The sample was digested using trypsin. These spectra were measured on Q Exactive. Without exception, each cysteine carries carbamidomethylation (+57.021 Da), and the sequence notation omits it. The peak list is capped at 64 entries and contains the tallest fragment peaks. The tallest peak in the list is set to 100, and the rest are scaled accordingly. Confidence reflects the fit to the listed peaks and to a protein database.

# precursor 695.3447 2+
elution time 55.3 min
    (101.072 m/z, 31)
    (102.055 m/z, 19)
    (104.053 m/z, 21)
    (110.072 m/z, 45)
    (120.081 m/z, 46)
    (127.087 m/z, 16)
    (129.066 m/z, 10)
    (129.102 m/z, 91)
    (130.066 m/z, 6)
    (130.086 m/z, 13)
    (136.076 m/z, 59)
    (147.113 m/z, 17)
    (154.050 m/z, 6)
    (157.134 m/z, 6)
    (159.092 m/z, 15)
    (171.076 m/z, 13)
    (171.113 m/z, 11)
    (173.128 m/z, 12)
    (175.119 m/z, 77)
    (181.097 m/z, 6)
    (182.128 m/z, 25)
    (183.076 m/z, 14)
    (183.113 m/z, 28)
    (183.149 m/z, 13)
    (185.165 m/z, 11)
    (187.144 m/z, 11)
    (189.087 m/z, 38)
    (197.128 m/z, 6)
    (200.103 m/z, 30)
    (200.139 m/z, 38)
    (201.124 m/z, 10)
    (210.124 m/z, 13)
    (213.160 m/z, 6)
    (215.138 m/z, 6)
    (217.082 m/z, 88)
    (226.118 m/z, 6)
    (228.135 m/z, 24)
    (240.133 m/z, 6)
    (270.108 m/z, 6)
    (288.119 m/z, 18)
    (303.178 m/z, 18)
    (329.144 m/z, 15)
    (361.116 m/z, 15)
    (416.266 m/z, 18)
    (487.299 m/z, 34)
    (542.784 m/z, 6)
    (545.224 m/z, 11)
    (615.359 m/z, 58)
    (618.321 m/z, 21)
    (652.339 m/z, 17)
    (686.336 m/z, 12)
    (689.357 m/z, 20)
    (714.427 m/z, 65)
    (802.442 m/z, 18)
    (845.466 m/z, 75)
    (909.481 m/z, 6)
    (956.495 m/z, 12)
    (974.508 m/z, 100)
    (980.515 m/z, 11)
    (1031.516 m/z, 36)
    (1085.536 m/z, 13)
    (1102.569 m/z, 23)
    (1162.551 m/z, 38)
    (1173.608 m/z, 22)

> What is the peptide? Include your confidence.
SEAQEMVQALQR 0.99

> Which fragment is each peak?
175.119 y1; 303.178 y2; 416.266 y3; 487.299 y4; 615.359 y5; 714.427 y6; 845.466 y7; 974.508 y8; 1102.569 y9; 1173.608 y10; 217.082 b2; 288.119 b3; 545.224 b5; 956.495 y8-H2O; 1085.536 y9-NH3; 542.784 y9-H2O²⁺; 270.108 b3-H2O; 189.087 a2; 686.336 prec-H2O²⁺; 200.103 internal AQ; 200.139 internal VQ-CO; 228.135 internal VQ; 329.144 internal EAQ; 101.072 immonium Q; 102.055 immonium E; 104.053 immonium M

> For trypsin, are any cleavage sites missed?
None were missed.

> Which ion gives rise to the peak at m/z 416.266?
The annotation at m/z 416.266 is y3, which stands for the last 3 residues (LQR), charge 1+.